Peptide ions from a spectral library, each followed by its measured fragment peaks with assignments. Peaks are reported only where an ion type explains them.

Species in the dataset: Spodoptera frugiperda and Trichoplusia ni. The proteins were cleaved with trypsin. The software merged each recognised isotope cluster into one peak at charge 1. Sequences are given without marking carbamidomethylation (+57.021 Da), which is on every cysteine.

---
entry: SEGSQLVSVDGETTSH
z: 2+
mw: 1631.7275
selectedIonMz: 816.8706
m_z: [110.07,156.08,189.09,217.08,225.10,243.11,255.11,256.09,273.12,274.10,343.12,344.16,386.20,445.20,471.18,489.19,584.27,602.28,631.27,746.29,845.36,932.39,1031.46,1144.55]
relInt: [31,74,31,50,15,47,14,12,29,30,19,36,15,39,26,13,42,12,50,47,21,100,59,26]
ion: ["H immonium","y1","a2","b2","y2-18","y2","internal GSQ-18","b3-18","internal GSQ","b3","b4-18","y3","internal GSQL","y4","b5-18","b5","b6-18","b6","y6","y7","y8","y9","y10","y11"]
Probability: 99%

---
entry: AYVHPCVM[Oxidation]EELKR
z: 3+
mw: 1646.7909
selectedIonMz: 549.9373
m_z: [110.07,133.04,136.08,158.09,175.12,207.11,209.14,230.10,235.11,237.13,258.09,303.21,357.16,400.20,416.30,443.24,471.24,494.22,527.33,545.34,656.37,674.38,700.33,728.32,757.42,821.42,827.39,856.49,920.49,1016.52,1080.52,1113.57,1159.56,1177.57,1250.63,1296.62]
relInt: [100,9,71,5,50,62,11,11,27,29,24,8,6,13,16,7,11,4,9,15,3,21,5,13,22,9,10,16,7,18,16,61,4,42,15,6]
ion: ["H immonium","C(cam) immonium","Y immonium","y1-17","y1","a2","internal VH-28","internal PC-28","b2","internal VH","internal PC","y2","internal PCV","internal YVH","y3","a4","b4","internal VHPC","y4-18","y4","y5-18","y5","a6","b6","y6-64","y6","b7","y7-64","y7","y8-64","y8","y9-64","y9-18","y9","y10-64","y10-18"]
Probability: 99%

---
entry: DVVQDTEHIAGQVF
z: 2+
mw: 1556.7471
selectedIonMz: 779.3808
m_z: [110.07,120.08,129.07,166.09,186.09,187.11,200.14,215.10,223.16,228.13,244.09,251.15,257.12,265.15,285.16,314.17,343.16,368.16,481.24,483.18,769.33,896.41,906.40,924.41,1037.49,1108.53,1165.55,1227.57,1293.61]
relInt: [16,33,6,37,29,100,7,100,4,26,7,8,8,35,7,18,9,6,4,12,4,10,5,32,23,16,14,4,24]
ion: ["H immonium","F immonium","internal AG","y1","internal GQ","a2","internal VQ-28","b2","internal HI-28","internal VQ","internal QD","internal HI","internal AGQ","y2","internal GQV","b3","internal VQD","internal TEH","internal TEHI","internal DTEH","b7-18","a8","b8-18","b8","b9","b10","b11","y11-17","b12"]
Probability: 99%

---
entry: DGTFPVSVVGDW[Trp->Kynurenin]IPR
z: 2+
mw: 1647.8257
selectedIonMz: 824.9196
m_z: [120.08,169.13,173.06,175.12,197.13,245.13,246.11,256.09,266.15,272.17,274.10,284.16,343.20,371.19,383.23,385.26,403.16,558.30,575.33,747.38,846.45,945.51,1032.55,1131.62,1228.67]
relInt: [74,37,6,19,26,7,10,46,10,33,40,12,10,37,7,5,6,13,33,30,36,21,67,18,100]
ion: ["F immonium","internal PV-28","b2","y1","internal PV","internal FP","a3","b3-18","internal PVS-18","y2","b3","internal PVS","internal SVVG","internal VVGD","internal PVSV","y3","b4-18","y4-17","y4","y6","y7","y8","y9","y10","y11"]
Probability: 90%